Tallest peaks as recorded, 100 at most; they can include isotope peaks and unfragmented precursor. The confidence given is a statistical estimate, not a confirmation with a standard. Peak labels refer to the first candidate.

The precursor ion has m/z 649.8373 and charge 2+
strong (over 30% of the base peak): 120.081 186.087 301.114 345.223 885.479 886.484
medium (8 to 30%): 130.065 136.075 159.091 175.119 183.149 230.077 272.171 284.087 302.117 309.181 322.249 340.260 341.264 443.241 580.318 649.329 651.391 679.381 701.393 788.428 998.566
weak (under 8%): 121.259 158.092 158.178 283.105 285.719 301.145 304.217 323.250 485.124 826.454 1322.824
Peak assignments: y1 +R 175.119; y3 +GL 345.223; y7 701.393; y8 +S 788.428; y9 +P 885.479; y9^2 443.241; y10 +L 998.566; b2 +AN 186.087; b3 +D 301.114; b3-H2O 283.105; b3-NH3 284.087; a2 158.092; int. ND 230.077; b3 iso1 302.117; y9 iso1 886.484
Possible identities: {"ANDLPSGALDGLR": "99%"}
Modifications: none
Chemical formula: C54H91N17O20
Calculated monoisotopic mass: 1297.6626 Da
Precursor error: -2.0 ppm
Explained intensity: 59%
Bonds covered: 7 of 12
Residues the ladder does not order: A1-N2, G7-D10, G11-L12

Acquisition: The study examines the function and protein binding partners of the bacterial sulfonolipid IOR-1A, an inhibitor of rosette formation in the choanoflagellate Salpingoeca rosetta. Synthetic photoaffinity IOR probes were applied to live cells or lysates of S. rosetta and of the bacteria Algoriphagus machipongonensis and Echinicola pacifica. After UV crosslinking, probe-bound proteins were enriched and identified by chemical proteomics. Digestion was done with trypsin.